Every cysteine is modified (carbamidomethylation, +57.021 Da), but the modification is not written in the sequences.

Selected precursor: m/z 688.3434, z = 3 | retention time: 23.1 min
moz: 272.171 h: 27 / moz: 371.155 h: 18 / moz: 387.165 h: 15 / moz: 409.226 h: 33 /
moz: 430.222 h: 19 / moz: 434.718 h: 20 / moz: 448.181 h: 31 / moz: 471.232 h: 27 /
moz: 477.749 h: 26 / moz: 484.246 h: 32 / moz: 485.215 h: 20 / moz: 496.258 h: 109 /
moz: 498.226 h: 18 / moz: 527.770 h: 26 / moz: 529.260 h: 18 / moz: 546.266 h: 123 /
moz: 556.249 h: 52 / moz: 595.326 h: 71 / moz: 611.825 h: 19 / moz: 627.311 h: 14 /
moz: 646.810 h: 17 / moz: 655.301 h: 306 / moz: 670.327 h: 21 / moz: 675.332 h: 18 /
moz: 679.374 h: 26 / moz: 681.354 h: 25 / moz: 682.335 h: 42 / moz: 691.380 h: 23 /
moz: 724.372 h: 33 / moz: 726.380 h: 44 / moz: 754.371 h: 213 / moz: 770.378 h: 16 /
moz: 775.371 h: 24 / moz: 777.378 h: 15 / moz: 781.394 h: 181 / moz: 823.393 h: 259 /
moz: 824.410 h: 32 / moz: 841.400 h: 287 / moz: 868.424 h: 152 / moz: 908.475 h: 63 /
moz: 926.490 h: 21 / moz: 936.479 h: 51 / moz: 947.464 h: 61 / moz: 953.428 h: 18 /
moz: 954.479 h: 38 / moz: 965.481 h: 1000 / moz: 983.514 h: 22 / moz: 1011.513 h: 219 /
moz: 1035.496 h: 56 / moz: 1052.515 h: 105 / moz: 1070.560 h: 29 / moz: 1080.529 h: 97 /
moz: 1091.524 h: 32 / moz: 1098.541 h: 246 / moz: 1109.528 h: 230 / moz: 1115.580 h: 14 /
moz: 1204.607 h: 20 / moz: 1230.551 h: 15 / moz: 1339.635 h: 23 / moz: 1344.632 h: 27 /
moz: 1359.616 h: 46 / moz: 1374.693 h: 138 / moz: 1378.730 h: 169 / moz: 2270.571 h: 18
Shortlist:
1) NLGLYYDNRIRMYSER - 90%
Elemental formula: C90H139N27O27S | Calculated monoisotopic mass: 2062.0054 Da | Bond coverage: 5 of 15 | Source protein: Ubiquitin-protein ligase E3A (UBE3A, Q05086) | Protein positions: 490-505 | Protein's organism: Homo sapiens
Ions assigned: y6 = 841.400; y7 = 954.479; y7^2+ = 477.749; y10 = 1339.635; y10^2+ = 670.327; b6 = 724.372; b8 = 953.428; b9 = 1109.528; b10^2+ = 611.825; b11 = 1378.730; y6-18 = 823.393; y7-18 = 936.479; b9-18 = 1091.524; b9-18^2+ = 546.266; b10-18 = 1204.607; b11-17^2+ = 681.354; precursor-18^3+ = 682.335

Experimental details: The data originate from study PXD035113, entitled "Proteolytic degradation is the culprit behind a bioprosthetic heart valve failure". Taxonomy: Homo sapiens. Enzyme: trypsin. Spectrometer: maXis.